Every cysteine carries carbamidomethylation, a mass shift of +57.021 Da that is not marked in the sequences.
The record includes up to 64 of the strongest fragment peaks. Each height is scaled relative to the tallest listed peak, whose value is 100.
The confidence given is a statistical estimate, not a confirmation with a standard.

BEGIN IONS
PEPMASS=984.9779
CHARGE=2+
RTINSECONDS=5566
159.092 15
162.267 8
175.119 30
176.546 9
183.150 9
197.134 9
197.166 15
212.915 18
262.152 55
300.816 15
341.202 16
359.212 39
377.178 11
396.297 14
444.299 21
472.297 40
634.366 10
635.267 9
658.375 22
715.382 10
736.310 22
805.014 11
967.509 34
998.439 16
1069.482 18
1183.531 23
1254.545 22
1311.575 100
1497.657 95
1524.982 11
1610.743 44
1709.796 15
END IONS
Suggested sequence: KMVIWGANAYVTEEDSR (prob. 98%)
Formula: C86H133N23O28S
Precursor mass error: +0.1 ppm
Cleavages seen: 13 of 16
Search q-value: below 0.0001
From protein: Biphenyl hydrolase like (Bphl, F7FBS0)
Position in protein: 158-174
Residues the ladder does not order: K1-M2, Y10-V11
Peak identities: 159.092 -> imm. W | 175.119 -> y1 | 262.152 -> y2 | 341.202 -> b3-H2O | 359.212 -> b3 | 377.178 -> y3 | 444.299 -> a4 | 472.297 -> b4 | 635.267 -> y5 | 658.375 -> b5 | 736.310 -> y6 | 998.439 -> y8 | 1069.482 -> y9 | 1183.531 -> y10 | 1254.545 -> y11 | 1311.575 -> y12 | 1497.657 -> y13 | 1610.743 -> y14 | 1709.796 -> y15

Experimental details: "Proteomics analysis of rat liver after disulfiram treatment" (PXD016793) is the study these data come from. The sample originates from Rattus norvegicus. Recorded for this sample: strain: Sprague-Dawley; material: liver; treatment: disulfiram; dose: 100 mg/kg body weight; medium: standard diet; time: 12 weeks. Protease used: trypsin. The instrument in this experiment was Q Exactive; ions were fragmented by HCD.